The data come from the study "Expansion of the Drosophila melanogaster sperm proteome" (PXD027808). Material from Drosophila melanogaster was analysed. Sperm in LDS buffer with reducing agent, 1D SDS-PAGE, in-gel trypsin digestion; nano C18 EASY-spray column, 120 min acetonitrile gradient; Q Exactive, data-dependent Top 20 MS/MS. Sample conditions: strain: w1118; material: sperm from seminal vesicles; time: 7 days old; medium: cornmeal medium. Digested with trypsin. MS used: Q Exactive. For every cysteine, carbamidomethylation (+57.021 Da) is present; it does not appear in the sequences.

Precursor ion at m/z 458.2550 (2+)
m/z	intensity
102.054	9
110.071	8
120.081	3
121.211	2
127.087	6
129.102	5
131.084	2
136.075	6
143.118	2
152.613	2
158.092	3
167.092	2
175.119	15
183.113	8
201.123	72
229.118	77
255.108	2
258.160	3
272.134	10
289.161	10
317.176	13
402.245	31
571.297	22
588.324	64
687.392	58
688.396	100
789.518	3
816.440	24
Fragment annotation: 175.12 y1 +R | 289.16 y2 +N | 402.25 y3 +L | 588.32 y4 +W | 687.39 y5 +V | 816.44 y6 +E | 229.12 b2 +VE | 158.09 y1-NH3 | 272.13 y2-NH3 | 571.30 y4-NH3 | 201.12 a2 | 102.05 Imm-E
Interpretation: VEVWLNR
Certainty: confident
Modified residues: none; Chemical formula: C42H66N12O11; Calculated mass: 914.4974 Da; Mass error: -2.1 ppm; Backbone bonds with an ion: 6 of 6; Precursor neutral mass: 914.495 Da; Order taken from the database: none